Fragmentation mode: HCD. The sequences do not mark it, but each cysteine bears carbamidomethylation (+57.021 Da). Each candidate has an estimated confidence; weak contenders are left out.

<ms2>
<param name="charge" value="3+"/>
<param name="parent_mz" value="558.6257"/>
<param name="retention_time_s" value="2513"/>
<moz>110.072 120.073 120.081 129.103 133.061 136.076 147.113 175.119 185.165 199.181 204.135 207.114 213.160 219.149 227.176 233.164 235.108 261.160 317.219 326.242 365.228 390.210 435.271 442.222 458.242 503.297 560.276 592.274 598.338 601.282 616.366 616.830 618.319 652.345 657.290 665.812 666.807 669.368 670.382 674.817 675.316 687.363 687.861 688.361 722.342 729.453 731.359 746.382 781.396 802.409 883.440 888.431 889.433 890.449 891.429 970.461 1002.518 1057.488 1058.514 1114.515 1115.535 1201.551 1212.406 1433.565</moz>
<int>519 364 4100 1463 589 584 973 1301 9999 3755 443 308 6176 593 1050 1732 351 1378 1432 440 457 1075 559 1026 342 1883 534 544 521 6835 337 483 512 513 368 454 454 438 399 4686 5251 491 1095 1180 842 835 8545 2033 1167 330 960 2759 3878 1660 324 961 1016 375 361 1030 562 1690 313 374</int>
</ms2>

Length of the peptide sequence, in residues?
Length: 15 residues.

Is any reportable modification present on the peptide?
No modifications to list.

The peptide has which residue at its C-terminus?
R, that is, arginine.

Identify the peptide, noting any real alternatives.
IVLFSGSSHQDLSQR, firm, 99%

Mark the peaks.
110.072: imm. H
120.081: imm. F
175.119: y1
185.165: a2
207.114: int. FS-CO
213.160: b2
233.164: int. LF-CO
235.108: int. FS
261.160: int. LF
326.242: b3
390.210: y3
442.222: y7²⁺
503.297: y4
592.274: y11-H2O²⁺
601.282: y11²⁺
618.319: y5
665.812: y12-H2O²⁺
674.817: y12²⁺
675.316: y12²⁺+i
722.342: y13-H2O²⁺
731.359: y13²⁺
746.382: y6
883.440: y7
970.461: y8
1057.488: y9
1114.515: y10
1201.551: y11

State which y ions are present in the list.
y1, y3, y4, y5, y6, y7, y8, y9, y10, y11, y12 and y13.

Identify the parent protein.
Ribose-phosphate pyrophosphokinase 2 (PRPS2, P11908), residues 4 to 18.